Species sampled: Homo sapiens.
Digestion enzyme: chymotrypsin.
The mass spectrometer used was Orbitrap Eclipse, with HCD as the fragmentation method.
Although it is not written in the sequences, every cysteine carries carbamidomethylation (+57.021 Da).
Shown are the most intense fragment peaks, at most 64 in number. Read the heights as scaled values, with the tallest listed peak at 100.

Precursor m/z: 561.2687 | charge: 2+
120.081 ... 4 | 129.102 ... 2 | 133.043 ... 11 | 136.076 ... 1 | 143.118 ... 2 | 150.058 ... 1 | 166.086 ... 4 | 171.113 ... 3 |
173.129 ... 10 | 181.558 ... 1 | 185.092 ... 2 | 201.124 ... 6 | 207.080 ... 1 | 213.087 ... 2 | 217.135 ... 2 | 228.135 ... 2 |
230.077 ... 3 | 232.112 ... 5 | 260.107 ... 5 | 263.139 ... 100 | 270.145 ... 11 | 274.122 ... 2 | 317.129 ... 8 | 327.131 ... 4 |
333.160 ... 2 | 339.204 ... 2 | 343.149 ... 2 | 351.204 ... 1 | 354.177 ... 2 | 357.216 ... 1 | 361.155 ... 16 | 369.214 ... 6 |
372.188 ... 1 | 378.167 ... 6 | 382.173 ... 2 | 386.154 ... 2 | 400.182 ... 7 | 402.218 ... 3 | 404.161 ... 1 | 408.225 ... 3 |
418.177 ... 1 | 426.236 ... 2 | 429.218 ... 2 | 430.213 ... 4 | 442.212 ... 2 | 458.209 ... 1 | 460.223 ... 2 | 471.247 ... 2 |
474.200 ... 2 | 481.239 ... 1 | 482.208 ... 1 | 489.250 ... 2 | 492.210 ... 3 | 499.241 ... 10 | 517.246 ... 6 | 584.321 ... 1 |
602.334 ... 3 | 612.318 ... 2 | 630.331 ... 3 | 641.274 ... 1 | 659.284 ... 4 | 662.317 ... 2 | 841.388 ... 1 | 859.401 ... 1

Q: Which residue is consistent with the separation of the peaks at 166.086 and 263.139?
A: Measured gap 97.053 versus residue mass 97.053: a match to proline (P).

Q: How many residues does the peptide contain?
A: Residue count: 11.

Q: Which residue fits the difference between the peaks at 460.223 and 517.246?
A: A gap of 57.023 fits glycine (G), residue mass 57.021.

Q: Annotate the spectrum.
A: 120.081 is imm. F, 133.043 is imm. C(cam), 143.118 is internal GI-CO, 166.086 is y1, 171.113 is internal GI, 173.129 is a2, 185.092 is internal DP-CO, 201.124 is b2, 213.087 is internal DP, 228.135 is internal GIG, 230.077 is internal GGD, 232.112 is internal CV-CO, 260.107 is internal CV, 263.139 is y2, 274.122 is internal LC, 317.129 is internal CVG, 327.131 is internal GGDP, 333.160 is a3, 343.149 is b3-H2O, 361.155 is b3, 378.167 is y3, 430.213 is internal LCVG, 442.212 is b4-H2O, 460.223 is b4, 474.200 is y5-H2O, 489.250 is a5, 492.210 is y5, 517.246 is b5, 602.334 is a6, 612.318 is b6-H2O, 630.331 is b6, 662.317 is y7, 841.388 is b9-H2O, 859.401 is b9

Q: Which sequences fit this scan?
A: SLCVGIGGDPF (0.99)

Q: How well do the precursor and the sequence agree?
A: Against the calculated m/z of 561.2684, the error is +0.5 ppm.

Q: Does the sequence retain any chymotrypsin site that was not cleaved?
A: The count is 1, after L2.

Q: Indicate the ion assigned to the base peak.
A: The annotation at m/z 263.139 is y2, which stands for the last 2 residues (PF), charge 1+.

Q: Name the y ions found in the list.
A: y1, y2, y3, y5 and y7.